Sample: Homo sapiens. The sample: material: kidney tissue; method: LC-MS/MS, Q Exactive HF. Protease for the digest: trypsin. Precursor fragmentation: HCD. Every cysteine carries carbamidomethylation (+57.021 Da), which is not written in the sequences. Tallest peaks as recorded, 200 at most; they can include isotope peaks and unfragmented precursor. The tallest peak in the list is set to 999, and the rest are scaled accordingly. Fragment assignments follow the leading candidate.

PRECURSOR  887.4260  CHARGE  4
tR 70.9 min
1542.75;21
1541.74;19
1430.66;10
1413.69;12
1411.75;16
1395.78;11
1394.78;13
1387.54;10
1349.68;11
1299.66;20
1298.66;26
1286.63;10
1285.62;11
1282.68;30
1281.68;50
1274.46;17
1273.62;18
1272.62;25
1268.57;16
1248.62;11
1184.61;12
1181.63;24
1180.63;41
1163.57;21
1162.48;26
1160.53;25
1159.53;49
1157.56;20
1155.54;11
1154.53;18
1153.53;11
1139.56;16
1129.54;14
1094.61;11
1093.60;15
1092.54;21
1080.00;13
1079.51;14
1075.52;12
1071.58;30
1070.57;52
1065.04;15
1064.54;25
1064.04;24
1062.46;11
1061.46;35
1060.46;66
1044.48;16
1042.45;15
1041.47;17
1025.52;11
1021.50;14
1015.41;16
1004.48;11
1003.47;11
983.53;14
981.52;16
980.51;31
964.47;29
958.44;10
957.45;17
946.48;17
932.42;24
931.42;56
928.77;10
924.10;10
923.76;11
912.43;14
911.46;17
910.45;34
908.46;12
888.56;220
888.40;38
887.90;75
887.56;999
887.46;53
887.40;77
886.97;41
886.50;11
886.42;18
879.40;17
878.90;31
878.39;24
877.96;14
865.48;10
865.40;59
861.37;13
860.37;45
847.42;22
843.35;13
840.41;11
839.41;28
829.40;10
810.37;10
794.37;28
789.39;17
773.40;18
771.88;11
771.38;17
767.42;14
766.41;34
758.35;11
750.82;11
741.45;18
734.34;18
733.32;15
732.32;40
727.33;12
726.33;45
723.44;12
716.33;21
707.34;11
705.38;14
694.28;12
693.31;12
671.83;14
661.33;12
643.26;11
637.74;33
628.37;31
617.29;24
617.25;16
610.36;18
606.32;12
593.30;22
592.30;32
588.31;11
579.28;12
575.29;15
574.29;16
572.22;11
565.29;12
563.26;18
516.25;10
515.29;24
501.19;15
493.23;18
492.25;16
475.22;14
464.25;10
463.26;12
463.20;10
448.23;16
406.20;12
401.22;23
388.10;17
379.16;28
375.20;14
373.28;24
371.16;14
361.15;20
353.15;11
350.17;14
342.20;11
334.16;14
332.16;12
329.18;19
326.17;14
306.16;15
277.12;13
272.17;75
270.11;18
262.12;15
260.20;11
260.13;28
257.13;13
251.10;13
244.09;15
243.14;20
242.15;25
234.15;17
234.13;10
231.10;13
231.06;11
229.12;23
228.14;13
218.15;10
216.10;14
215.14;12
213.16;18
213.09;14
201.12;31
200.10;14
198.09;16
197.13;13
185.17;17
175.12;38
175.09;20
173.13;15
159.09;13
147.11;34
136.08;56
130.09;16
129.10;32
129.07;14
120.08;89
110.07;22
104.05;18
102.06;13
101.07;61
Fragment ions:
mz,ion
175.12,y1
272.17,y2
401.22,y3
516.25,y4
617.29,y5
732.32,y6
931.42,y8
1060.46,y9
1159.53,y10
1272.62,y11
1003.47,y18^2+
758.35,b7
957.45,b9
1044.48,b10
1157.56,b11
579.28,b11^2+
1285.62,b12
671.83,b13^2+
1413.69,b14
707.34,b14^2+
1541.74,b15
771.38,b15^2+
843.35,y7-17
1042.45,y9-18
1139.56,b11-18
839.41,b17-18^2+
1079.51,b21-18^2+
257.13,QGA internal
270.11,PGD internal
329.18,QSL internal
342.20,LVE internal
371.16,PGDT internal
101.07,immonium Q
102.06,immonium E
110.07,immonium H
120.08,immonium F
136.08,immonium Y
733.32,y6 13C
771.88,b15^2+ 13C
932.42,y8 13C
1061.46,y9 13C
1062.46,y9 13C2
1080.00,b21-18^2+ 13C
1160.53,y10 13C
1273.62,y11 13C
1286.63,b12 13C
1542.75,b15 13C
First choice: FSGEVHTAQSLQGAQPGDTYTVLVEAQDTDEPR
How sure: 90%
Molecular formula: C151H232N42O57
Calculated monoisotopic mass: 3545.6546 Da
Order not fixed by the main ion series: F1-T7, A8-Q9, P16-V22, A26-Q27